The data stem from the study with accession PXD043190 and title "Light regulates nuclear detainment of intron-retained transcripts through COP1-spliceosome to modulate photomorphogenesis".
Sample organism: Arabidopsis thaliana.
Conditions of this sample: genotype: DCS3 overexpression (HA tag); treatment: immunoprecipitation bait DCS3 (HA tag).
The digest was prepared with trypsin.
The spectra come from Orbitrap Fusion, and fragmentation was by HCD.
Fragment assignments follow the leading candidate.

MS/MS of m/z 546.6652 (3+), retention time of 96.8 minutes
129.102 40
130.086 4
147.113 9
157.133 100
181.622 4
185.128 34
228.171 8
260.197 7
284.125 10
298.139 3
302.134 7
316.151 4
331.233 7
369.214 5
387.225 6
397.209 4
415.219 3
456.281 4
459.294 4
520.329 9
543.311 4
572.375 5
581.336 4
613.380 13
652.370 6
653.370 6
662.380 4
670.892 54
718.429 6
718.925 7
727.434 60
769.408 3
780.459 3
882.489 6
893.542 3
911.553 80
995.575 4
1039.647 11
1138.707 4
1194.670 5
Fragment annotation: 147.113 (y1 +K), 260.197 (y2 +L), 331.233 (y3 +A), 459.294 (y4 +Q), 572.375 (y5 +L), 911.553 (y8 +PEL), 456.281 (y8²⁺), 1039.647 (y9 +K), 520.329 (y9²⁺), 1138.707 (y10 +V), 613.380 (y11²⁺ +S), 670.892 (y12²⁺ +N[Deamidated]), 185.128 (b2 +AI), 727.434 (b7), 129.102 (y1-H2O), 130.086 (y1-NH3), 893.542 (y8-H2O), 662.380 (y12-NH3²⁺), 718.429 (y13-H2O²⁺), 718.925 (y13-NH3²⁺), 157.133 (a2), 228.171 (VK internal), 284.125 (N[Deamidated]SV-H2O internal), 298.139 (LN[Deamidated]S-H2O internal), 302.134 (N[Deamidated]SV internal), 316.151 (LN[Deamidated]S internal), 415.219 (LN[Deamidated]SV internal), 652.370 (PELLQA internal)
Match: AILN[Deamidated]SVKPELLQALK (confident, 99%)
Molecular formula: C75H132N18O22; Matched intensity: 90%; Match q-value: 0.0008; Protein's organism: Arabidopsis thaliana